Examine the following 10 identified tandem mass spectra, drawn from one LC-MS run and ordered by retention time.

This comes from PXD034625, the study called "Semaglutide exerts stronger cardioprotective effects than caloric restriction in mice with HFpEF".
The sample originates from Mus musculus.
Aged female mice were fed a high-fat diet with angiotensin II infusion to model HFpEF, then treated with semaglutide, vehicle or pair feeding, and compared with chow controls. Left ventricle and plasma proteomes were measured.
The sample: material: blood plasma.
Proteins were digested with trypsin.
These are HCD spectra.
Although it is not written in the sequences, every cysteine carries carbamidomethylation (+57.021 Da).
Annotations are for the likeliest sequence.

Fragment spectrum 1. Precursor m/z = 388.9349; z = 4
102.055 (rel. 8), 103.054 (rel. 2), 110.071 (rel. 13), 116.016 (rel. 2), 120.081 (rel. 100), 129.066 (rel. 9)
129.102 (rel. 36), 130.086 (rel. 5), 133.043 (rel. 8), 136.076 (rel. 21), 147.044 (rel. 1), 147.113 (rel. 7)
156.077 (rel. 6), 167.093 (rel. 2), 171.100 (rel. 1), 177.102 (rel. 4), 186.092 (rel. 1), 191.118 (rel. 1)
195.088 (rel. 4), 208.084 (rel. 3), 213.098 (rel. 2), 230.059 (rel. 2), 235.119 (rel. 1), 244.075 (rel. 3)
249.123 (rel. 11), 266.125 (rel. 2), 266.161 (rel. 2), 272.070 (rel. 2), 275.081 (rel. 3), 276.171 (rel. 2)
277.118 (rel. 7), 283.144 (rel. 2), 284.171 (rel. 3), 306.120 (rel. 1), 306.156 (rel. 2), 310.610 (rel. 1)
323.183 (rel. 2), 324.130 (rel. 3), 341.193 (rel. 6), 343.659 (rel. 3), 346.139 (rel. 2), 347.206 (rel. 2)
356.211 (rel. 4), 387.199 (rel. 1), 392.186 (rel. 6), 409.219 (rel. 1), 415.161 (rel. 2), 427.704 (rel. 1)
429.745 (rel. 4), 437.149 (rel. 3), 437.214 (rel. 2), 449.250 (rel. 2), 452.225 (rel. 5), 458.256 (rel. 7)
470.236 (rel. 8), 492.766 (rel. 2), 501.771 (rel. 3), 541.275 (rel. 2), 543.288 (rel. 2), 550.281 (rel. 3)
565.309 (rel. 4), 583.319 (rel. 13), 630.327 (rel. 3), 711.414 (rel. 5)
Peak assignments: 147.113 = y1 +K, 284.171 = y2 +H, 341.193 = y3 +G, 171.100 = y3^2+, 470.236 = y4 +E, 583.319 = y5 +I, 711.414 = y6 +K, 356.211 = y6^2+, 429.745 = y7^2+ +F, 458.256 = y8^2+ +G, 501.771 = y9^2+ +S, 277.118 = b2 +FE, 437.149 = b3 +C, 129.102 = y1-H2O, 130.086 = y1-NH3, 266.161 = y2-H2O, 323.183 = y3-H2O, 452.225 = y4-H2O, 565.309 = y5-H2O, 347.206 = y6-H2O^2+, 449.250 = y8-H2O^2+, 492.766 = y9-H2O^2+, 550.281 = y10-NH3^2+, 249.123 = a2, 167.093 = internal GH-CO, 195.088 = internal GH, 275.081 = internal CN, 276.171 = internal FK, 306.120 = internal EGH-H2O, 324.130 = internal EGH, 437.214 = internal IEGH, 102.055 = imm(E), 110.071 = imm(H), 120.081 = imm(F), 133.043 = imm(C(cam))
Peptide candidates:
1. FECNSGFKIEGHK, high, 99%

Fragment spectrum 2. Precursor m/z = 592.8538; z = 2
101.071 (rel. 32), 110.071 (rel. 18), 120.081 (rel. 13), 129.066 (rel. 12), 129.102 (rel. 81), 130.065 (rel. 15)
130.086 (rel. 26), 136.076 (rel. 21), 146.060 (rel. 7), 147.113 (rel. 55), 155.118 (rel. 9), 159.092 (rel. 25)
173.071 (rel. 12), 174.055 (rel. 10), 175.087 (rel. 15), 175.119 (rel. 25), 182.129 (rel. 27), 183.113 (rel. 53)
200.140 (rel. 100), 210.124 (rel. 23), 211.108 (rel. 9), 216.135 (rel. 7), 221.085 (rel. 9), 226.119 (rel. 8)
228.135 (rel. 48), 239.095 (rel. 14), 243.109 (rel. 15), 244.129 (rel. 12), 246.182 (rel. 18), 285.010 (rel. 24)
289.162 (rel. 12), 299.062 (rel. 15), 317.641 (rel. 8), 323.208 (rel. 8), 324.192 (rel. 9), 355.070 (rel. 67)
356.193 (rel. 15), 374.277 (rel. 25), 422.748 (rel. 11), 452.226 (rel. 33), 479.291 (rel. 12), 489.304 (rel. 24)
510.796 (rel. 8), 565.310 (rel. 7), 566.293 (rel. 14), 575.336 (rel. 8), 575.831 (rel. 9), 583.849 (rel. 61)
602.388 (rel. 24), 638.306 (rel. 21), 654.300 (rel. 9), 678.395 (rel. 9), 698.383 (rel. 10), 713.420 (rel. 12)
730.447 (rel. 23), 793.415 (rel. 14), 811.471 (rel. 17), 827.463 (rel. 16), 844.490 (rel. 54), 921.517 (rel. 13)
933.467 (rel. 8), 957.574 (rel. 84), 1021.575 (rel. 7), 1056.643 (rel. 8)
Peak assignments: 147.113 = y1 +K, 246.182 = y2 +V, 374.277 = y3 +K, 489.304 = y4 +D, 602.388 = y5 +I, 730.447 = y6 +Q, 844.490 = y7 +N, 422.748 = y7^2+, 957.574 = y8 +L, 479.291 = y8^2+, 1056.643 = y9 +V, 228.135 = b2 +QV, 129.102 = y1-H2O, 130.086 = y1-NH3, 713.420 = y6-NH3, 827.463 = y7-NH3, 210.124 = b2-H2O, 211.108 = b2-NH3, 323.208 = b3-H2O, 324.192 = b3-NH3, 565.310 = b5-H2O, 566.293 = b5-NH3, 678.395 = b6-H2O, 793.415 = b7-H2O, 921.517 = b8-H2O, 1021.575 = b9-NH3, 510.796 = b9-H2O^2+, 101.071 = a1, 200.140 = a2, 583.849 = precursor-H2O^2+, 216.135 = internal DK-CO, 243.109 = internal NQ, 244.129 = internal DK, 356.193 = internal LNQ
Peptide candidates:
1. QVLNQIDKVK, high, 99%

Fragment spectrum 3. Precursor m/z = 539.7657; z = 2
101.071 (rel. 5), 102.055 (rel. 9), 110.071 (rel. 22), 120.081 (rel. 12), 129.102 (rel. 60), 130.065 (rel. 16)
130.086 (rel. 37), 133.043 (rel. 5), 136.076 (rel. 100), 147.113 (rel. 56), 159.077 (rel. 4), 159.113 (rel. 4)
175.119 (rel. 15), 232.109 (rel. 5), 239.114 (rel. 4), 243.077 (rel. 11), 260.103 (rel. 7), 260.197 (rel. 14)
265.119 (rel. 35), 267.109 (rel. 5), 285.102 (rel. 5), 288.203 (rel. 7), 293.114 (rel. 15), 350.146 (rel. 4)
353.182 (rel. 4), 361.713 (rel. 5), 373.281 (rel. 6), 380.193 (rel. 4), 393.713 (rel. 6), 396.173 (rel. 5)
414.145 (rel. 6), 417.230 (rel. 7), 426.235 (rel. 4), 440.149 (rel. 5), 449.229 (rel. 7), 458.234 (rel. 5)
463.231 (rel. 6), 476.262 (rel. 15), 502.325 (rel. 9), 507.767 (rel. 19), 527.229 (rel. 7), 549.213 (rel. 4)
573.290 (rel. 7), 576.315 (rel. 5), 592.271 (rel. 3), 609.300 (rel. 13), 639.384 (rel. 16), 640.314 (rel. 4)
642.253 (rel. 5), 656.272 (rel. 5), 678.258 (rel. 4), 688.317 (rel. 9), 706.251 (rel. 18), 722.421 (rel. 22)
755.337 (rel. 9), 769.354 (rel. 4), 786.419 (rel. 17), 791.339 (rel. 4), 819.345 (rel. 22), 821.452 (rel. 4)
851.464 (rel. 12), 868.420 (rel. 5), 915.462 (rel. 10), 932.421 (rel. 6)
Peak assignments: 147.113 = y1 +K, 260.197 = y2 +L, 373.281 = y3 +L, 502.325 = y4 +E, 639.384 = y5 +H, 786.419 = y6 +M[Oxidation], 393.713 = y6^2+, 915.462 = y7 +E, 458.234 = y7^2+, 293.114 = b2 +YE, 440.149 = b3 +M[Oxidation], 706.251 = b5 +HE, 932.421 = b7 +LL, 129.102 = y1-H2O, 130.086 = y1-NH3, 722.421 = y6-CH4SO, 361.713 = y6-CH4SO^2+, 851.464 = y7-CH4SO, 426.235 = y7-CH4SO^2+, 449.229 = y7-H2O^2+, 642.253 = b5-CH4SO, 755.337 = b6-CH4SO, 868.420 = b7-CH4SO, 265.119 = a2, 678.258 = a5, 507.767 = precursor-CH4SO^2+, 239.114 = internal HE-CO, 267.109 = internal HE, 285.102 = internal M[Oxidation]H, 380.193 = internal HEL, 414.145 = internal EM[Oxidation]H, 527.229 = internal M[Oxidation]HEL, 102.055 = imm(E), 110.071 = imm(H), 136.076 = imm(Y)
Peptide candidates:
1. YEM[Oxidation]HELLK, high, 99%

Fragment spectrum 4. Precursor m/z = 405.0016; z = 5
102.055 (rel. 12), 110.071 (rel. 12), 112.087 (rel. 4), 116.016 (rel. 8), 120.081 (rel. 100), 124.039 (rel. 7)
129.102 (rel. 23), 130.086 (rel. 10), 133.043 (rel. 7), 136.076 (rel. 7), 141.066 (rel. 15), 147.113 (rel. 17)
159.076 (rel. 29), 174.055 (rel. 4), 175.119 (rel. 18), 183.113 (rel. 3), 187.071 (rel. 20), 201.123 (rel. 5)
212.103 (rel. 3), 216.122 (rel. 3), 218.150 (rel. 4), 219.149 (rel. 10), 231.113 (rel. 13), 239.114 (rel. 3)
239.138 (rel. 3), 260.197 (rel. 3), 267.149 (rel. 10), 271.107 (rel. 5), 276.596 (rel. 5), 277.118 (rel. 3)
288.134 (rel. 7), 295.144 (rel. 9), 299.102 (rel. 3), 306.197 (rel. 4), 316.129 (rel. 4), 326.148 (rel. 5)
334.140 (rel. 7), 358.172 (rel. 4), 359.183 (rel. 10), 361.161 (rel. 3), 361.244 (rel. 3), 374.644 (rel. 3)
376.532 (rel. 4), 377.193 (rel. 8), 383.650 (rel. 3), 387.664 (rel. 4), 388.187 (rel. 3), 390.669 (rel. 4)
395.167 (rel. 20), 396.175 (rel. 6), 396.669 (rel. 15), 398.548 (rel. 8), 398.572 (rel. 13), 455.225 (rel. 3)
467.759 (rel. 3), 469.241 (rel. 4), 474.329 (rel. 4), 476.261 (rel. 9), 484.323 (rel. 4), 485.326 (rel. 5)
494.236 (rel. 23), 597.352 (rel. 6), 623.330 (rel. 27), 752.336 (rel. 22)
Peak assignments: 147.113 = y1 +K, 260.197 = y2 +L, 361.244 = y3 +T, 474.329 = y4 +I, 306.197 = y5^2+ +H, 597.352 = y10^2+, 398.572 = y10^3+, 295.144 = b2 +FF, 129.102 = y1-H2O, 130.086 = y1-NH3, 267.149 = a2, 358.172 = internal NKD, 455.225 = internal DPNK, 102.055 = imm(E), 110.071 = imm(H), 120.081 = imm(F), 133.043 = imm(C(cam))
Peptide candidates:
1. FFEECDPNKDKHITLK, fairly high, 90%

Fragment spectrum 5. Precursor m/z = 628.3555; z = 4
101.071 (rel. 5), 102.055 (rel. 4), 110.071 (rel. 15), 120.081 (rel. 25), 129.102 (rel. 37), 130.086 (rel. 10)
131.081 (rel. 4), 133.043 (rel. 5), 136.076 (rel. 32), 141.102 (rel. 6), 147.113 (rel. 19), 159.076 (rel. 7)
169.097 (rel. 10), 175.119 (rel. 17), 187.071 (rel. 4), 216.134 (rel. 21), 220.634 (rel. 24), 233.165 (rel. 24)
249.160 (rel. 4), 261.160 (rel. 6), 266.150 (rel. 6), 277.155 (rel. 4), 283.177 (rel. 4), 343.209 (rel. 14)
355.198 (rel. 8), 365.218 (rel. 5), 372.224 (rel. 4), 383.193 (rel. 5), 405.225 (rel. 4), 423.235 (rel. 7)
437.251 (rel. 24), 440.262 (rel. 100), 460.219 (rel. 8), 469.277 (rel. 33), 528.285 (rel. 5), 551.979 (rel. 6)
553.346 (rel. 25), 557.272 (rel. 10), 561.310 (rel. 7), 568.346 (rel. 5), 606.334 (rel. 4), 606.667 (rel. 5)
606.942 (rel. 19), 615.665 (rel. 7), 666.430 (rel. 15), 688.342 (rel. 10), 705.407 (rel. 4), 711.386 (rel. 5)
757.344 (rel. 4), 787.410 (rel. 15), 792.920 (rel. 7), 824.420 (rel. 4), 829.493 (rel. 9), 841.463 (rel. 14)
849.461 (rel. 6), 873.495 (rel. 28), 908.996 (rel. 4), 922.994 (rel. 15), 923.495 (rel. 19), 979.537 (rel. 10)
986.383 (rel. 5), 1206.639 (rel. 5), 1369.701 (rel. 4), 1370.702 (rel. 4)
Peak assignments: 175.119 = y1 +R, 343.209 = y3 +PA, 440.262 = y4 +P, 220.634 = y4^2+, 553.346 = y5 +L, 666.430 = y6 +L, 829.493 = y7 +Y, 261.160 = b2 +FI, 528.285 = b14^3+, 841.463 = b15^2+ +V, 561.310 = b15^3+, 922.994 = b16^2+ +Y, 615.665 = b16^3+, 979.537 = b17^2+ +L, 423.235 = y4-NH3, 233.165 = a2, 141.102 = internal PA-CO, 169.097 = internal PA, 216.134 = internal SK, 249.160 = internal YL-CO, 266.150 = internal PPA, 277.155 = internal YL, 365.218 = internal PPAV, 102.055 = imm(E), 110.071 = imm(H), 120.081 = imm(F), 136.076 = imm(Y), 923.495 = b16^2+ 13C
Peptide candidates:
1. FISKPNEVHKHPPAVYLLPPAR, fairly high, 90%

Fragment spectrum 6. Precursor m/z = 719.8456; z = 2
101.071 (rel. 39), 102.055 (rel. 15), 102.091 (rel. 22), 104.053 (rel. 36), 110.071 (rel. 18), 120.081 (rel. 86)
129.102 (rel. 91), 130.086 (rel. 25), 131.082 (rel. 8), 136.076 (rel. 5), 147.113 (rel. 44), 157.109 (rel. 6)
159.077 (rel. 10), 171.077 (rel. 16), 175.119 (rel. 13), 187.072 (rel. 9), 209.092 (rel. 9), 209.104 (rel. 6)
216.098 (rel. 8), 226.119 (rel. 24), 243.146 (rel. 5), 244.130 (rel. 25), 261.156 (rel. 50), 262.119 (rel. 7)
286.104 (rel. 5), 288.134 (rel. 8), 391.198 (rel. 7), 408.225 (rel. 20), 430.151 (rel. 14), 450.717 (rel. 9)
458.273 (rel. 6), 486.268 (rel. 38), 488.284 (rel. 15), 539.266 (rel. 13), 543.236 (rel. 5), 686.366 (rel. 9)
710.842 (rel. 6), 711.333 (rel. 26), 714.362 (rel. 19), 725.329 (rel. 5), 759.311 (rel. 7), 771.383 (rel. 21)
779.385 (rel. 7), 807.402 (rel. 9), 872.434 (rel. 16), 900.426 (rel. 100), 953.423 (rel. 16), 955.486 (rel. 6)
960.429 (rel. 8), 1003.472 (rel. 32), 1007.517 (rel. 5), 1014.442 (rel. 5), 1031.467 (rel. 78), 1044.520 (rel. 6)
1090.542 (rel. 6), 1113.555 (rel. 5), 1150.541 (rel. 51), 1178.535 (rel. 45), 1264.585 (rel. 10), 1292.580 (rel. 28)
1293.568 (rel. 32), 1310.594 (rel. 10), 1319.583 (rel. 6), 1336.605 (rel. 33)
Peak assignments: 147.113 = y1 +K, 261.156 = y2 +N, 408.225 = y3 +F, 539.266 = y4 +M, 725.329 = y6 +GE, 953.423 = y8 +PM, 486.268 = b4, 714.362 = b6 +PM, 771.383 = b7 +G, 900.426 = b8 +E, 450.717 = b8^2+, 1031.467 = b9 +M, 1178.535 = b10 +F, 1292.580 = b11 +N, 129.102 = y1-H2O, 130.086 = y1-NH3, 243.146 = y2-H2O, 244.130 = y2-NH3, 391.198 = y3-NH3, 1014.442 = b9-NH3, 458.273 = a4, 686.366 = a6, 872.434 = a8, 1003.472 = a9, 1150.541 = a10, 1264.585 = a11, 710.842 = precursor-H2O^2+, 711.333 = precursor-NH3^2+, 159.077 = internal GE-CO, 187.072 = internal GE, 262.119 = internal FN, 102.055 = imm(E), 104.053 = imm(M), 120.081 = imm(F)
Peptide candidates:
1. RTVEPMGEMFNK, high, 99%

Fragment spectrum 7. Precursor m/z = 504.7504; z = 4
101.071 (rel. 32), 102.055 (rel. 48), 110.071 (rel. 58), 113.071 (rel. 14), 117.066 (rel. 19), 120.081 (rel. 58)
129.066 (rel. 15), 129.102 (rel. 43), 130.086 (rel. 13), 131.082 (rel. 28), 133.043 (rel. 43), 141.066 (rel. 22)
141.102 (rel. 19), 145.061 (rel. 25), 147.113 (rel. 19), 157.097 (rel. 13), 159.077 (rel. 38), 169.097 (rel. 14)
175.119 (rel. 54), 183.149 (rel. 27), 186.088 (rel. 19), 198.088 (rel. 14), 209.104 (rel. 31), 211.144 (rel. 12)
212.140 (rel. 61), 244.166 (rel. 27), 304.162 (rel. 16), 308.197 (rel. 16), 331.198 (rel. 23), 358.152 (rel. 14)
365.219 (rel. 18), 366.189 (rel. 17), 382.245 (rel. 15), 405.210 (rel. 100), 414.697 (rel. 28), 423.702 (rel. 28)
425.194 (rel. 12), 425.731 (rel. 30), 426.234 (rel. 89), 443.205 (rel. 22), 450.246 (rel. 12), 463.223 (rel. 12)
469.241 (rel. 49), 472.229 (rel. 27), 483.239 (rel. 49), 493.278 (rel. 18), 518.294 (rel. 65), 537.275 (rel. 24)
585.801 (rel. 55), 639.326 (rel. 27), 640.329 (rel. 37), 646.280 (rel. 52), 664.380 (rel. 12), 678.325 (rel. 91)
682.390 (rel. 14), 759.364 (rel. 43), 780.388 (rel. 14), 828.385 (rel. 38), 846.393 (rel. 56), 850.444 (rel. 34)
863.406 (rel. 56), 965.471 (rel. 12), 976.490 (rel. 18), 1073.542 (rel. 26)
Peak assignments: 175.119 = y1 +R, 304.162 = y2 +E, 405.210 = y3 +T, 518.294 = y4 +L, 678.325 = y5 +C, 863.406 = y7 +GQ, 976.490 = y8 +L, 1073.542 = y9 +P, 537.275 = y9^2+, 585.801 = y10^2+ +P, 145.061 = b2 +SG, 646.280 = b7, 759.364 = b8 +L, 846.393 = b9 +S, 423.702 = b9^2+, 472.229 = b10^2+ +P, 828.385 = b9-H2O, 414.697 = b9-H2O^2+, 463.223 = b10-H2O^2+, 117.066 = a2, 183.149 = internal PL-CO, 186.088 = internal GQ, 211.144 = internal PL, 308.197 = internal PPL, 365.219 = internal PPLG, 493.278 = internal PPLGQ, 101.071 = imm(Q), 102.055 = imm(E), 133.043 = imm(C(cam))
Peptide candidates:
1. SGGSKDNLSPPLGQCLTER, high, 99%

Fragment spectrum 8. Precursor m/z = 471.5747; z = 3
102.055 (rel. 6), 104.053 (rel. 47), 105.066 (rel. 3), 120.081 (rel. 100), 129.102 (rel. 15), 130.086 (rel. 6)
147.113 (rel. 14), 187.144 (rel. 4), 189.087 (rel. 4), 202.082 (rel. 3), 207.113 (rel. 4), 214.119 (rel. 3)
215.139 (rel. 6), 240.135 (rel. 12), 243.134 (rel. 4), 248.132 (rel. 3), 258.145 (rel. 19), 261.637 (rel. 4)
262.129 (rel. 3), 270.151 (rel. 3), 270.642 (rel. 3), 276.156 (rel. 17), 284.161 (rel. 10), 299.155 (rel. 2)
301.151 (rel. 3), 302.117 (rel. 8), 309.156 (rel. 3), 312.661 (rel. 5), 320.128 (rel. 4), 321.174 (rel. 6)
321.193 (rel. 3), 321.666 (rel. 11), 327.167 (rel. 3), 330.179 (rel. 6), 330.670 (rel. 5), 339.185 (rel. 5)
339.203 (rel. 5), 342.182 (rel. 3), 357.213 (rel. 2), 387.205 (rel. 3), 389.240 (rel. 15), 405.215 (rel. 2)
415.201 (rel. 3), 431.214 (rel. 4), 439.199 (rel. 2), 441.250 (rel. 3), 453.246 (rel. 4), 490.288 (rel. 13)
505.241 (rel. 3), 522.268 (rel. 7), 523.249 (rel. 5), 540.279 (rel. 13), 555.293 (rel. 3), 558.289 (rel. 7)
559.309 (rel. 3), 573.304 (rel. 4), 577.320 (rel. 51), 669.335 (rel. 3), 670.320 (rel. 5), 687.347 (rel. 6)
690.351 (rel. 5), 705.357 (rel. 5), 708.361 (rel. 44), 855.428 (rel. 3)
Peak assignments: 147.113 = y1 +K, 276.156 = y2 +E, 389.240 = y3 +L, 490.288 = y4 +T, 577.320 = y5 +S, 708.361 = y6 +M, 855.428 = y7 +F, 258.145 = b2 +EK, 357.213 = b3 +V, 558.289 = b5 +NS, 705.357 = b6 +F, 129.102 = y1-H2O, 130.086 = y1-NH3, 559.309 = y5-H2O, 690.351 = y6-H2O, 240.135 = b2-H2O, 339.203 = b3-H2O, 453.246 = b4-H2O, 540.279 = b5-H2O, 270.642 = b5-H2O^2+, 687.347 = b6-H2O, 102.055 = a1, 187.144 = internal TL-CO, 189.087 = internal ST, 202.082 = internal NS, 214.119 = internal VN, 215.139 = internal TL, 243.134 = internal LE, 301.151 = internal VNS, 302.117 = internal MST-H2O, 320.128 = internal MST, 431.214 = internal STLE, 104.053 = imm(M), 120.081 = imm(F)
Peptide candidates:
1. EKVNSFMSTLEK, high, 99%

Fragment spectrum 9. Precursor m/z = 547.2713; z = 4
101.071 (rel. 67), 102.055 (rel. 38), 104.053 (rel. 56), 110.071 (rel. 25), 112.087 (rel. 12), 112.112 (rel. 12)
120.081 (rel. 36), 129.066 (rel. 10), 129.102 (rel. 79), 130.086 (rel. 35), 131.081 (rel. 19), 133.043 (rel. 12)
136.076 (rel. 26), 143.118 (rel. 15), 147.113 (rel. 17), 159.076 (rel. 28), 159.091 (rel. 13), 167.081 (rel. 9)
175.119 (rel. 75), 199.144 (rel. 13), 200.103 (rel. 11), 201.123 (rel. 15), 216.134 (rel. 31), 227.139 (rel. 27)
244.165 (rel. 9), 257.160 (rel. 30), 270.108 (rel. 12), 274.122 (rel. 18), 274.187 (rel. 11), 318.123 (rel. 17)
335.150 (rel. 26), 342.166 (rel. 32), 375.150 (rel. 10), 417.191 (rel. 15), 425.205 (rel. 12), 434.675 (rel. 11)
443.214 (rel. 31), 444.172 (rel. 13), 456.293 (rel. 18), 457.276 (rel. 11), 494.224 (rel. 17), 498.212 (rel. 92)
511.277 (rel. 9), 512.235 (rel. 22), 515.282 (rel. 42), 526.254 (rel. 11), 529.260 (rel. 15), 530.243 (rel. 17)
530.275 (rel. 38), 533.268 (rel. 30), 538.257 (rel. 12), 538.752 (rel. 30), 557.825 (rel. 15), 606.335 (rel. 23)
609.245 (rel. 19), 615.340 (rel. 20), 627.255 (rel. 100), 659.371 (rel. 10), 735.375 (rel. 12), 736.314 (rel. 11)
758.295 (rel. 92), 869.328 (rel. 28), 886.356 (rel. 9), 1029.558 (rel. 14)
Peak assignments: 175.119 = y1 +R, 335.150 = y2 +C, 498.212 = y3 +Y, 627.255 = y4 +E, 758.295 = y5 +M, 886.356 = y6 +Q, 216.134 = b2 +SK, 457.276 = b4 +IQ, 1029.558 = b9, 515.282 = b9^2+, 615.340 = b11^2+ +IS, 318.123 = y2-NH3, 609.245 = y4-H2O, 869.328 = y6-NH3, 434.675 = y6-H2O^2+, 606.335 = b11-H2O^2+, 131.081 = internal SA-CO, 159.076 = internal SA, 200.103 = internal AQ, 201.123 = internal IS, 257.160 = internal QK, 101.071 = imm(Q), 102.055 = imm(E), 104.053 = imm(M), 112.087 = imm(R-NH3), 133.043 = imm(C(cam)), 136.076 = imm(Y)
Peptide candidates:
1. SKIQKLESDISAQMEYCR, high, 99%

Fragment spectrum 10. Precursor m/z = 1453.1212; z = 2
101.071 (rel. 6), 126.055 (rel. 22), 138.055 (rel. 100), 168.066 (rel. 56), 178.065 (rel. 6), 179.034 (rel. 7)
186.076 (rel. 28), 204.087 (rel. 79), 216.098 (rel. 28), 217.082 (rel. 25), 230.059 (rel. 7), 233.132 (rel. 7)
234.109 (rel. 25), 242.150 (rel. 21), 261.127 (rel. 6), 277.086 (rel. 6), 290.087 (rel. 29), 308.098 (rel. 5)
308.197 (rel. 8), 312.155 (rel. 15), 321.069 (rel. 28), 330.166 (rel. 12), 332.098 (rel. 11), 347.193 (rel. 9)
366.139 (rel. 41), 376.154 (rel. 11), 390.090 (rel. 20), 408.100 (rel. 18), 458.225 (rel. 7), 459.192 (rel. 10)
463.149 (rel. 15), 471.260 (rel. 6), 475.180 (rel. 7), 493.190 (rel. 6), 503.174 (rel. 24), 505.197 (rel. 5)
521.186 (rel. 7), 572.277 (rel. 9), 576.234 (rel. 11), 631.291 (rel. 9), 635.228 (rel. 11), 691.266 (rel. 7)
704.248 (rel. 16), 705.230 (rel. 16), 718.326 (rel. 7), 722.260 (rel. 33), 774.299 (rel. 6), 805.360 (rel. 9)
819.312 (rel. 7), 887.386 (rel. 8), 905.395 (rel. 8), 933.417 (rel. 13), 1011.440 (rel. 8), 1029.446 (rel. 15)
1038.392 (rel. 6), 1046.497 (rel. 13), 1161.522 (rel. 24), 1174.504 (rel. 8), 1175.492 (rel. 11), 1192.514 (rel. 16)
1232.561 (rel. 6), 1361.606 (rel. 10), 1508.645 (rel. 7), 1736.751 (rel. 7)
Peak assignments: 234.109 = y2 +QS, 347.193 = y3 +L, 321.069 = b2 +CC, 408.100 = b3 +S, 521.186 = b4 +I, 635.228 = b5 +N, 722.260 = b6 +S, 819.312 = b7 +P, 1029.446 = b9 +PL, 1192.514 = b10 +Y, 216.098 = y2-H2O, 217.082 = y2-NH3, 330.166 = y3-NH3, 390.090 = b3-H2O, 503.174 = b4-H2O, 704.248 = b6-H2O, 705.230 = b6-NH3, 1011.440 = b9-H2O, 1174.504 = b10-H2O, 1175.492 = b10-NH3, 493.190 = a4, 308.197 = internal PPL, 376.154 = internal M[Oxidation]ID, 458.225 = internal DTLQ, 463.149 = internal DAEM[Oxidation], 471.260 = internal PPLY, 505.197 = internal EM[Oxidation]ID, 631.291 = internal PPLYC, 718.326 = internal PPLYCS, 101.071 = imm(Q)
Peptide candidates:
1. CCSINSPPLYCSSQIDAEM[Oxidation]IDTLQS, fairly high, 90%